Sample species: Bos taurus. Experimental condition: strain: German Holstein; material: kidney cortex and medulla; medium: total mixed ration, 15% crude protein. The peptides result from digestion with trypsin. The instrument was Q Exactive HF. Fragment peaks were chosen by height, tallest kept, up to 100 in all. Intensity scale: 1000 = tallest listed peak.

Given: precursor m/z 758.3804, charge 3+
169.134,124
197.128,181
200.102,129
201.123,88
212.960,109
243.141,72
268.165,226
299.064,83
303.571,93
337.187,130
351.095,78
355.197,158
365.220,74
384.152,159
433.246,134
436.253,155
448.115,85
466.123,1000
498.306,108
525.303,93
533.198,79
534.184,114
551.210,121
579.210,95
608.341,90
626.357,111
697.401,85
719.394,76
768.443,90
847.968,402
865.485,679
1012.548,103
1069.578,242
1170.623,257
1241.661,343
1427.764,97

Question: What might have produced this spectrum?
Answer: AAGC[Trioxidation]DIPVASVATGFPAAQTHLK - 0.90

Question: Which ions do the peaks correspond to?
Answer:
m/z 169.134: internal PV-CO
m/z 197.128: internal PV
m/z 200.102: b3
m/z 268.165: internal PVA
m/z 351.095: b4
m/z 355.197: internal PVAS
m/z 433.246: y8^2+
m/z 448.115: b5-H2O
m/z 466.123: b5
m/z 498.306: y4
m/z 525.303: internal PVASVA
m/z 551.210: a6
m/z 579.210: b6
m/z 608.341: y5-H2O
m/z 626.357: y5
m/z 697.401: y6
m/z 768.443: y7
m/z 847.968: y17^2+
m/z 865.485: y8
m/z 1012.548: y9
m/z 1069.578: y10
m/z 1170.623: y11
m/z 1241.661: y12
m/z 1427.764: y14

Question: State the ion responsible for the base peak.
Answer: At m/z 466.123 the ion is b5, which denotes the first 5 residues (AAGCD), charge 1+.

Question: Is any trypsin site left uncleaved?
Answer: No site was missed.

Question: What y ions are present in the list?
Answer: y4, y5, y6, y7, y8, y9, y10, y11, y12, y14 and y17.

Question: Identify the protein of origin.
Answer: Deoxyribose-phosphate aldolase (DERA, Q3T0V9), residues 115 to 137.